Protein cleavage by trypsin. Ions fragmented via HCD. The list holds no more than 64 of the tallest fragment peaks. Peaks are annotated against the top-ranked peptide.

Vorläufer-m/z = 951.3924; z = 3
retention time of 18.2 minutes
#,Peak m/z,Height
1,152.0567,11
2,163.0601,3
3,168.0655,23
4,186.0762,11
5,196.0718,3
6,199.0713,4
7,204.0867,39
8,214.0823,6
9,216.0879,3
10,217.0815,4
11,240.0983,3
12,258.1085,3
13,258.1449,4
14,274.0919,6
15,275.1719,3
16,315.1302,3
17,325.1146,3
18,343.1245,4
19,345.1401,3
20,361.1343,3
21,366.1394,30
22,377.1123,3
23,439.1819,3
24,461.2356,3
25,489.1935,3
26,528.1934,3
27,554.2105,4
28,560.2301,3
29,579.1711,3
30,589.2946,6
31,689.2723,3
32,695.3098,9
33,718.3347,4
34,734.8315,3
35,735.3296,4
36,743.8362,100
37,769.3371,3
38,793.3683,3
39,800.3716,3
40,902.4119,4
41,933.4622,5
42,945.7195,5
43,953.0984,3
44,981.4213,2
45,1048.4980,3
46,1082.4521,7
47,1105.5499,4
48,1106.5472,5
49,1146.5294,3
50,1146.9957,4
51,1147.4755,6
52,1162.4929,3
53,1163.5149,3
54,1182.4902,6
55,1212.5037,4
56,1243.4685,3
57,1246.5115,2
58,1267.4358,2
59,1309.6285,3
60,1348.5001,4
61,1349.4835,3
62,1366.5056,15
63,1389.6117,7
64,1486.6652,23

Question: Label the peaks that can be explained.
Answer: {"275.1719": "y2", "461.2356": "y4", "589.2946": "y6", "718.3347": "y7", "933.4622": "y9", "1048.4980": "y10", "1163.5149": "y11", "1389.6117": "y13", "695.3098": "y13(2+)", "1486.6652": "y14", "743.8362": "y14(2+)", "793.3683": "y15(2+)", "981.4213": "y18(2+)", "1082.4521": "y20(2+)", "1182.4902": "y22(2+)", "1246.5115": "y23(2+)", "361.1343": "b4", "489.1935": "b5", "560.2301": "b6", "689.2723": "b7", "1267.4358": "b12", "1366.5056": "b13", "258.1449": "y2-NH3", "734.8315": "y14-H2O(2+)", "735.3296": "y14-NH3(2+)", "214.0823": "b3-H2O", "343.1245": "b4-H2O", "1348.5001": "b13-H2O", "1349.4835": "b13-NH3", "945.7195": "prec-NH3(3+)", "199.0713": "int SE-H2O", "217.0815": "int SE", "240.0983": "int EQ-H2O", "258.1085": "int EQ", "315.1302": "int GEQ", "345.1401": "int SEQ", "377.1123": "int DNM[Oxidation]", "439.1819": "int PPED", "554.2105": "int PPEDD"}

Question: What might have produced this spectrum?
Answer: GSSEQAESDNM[Oxidation]DVPPEDDSKEGAGEQK - confident, 99%

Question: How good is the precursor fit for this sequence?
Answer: Calculated m/z 951.3931 implies an error of -0.7 ppm.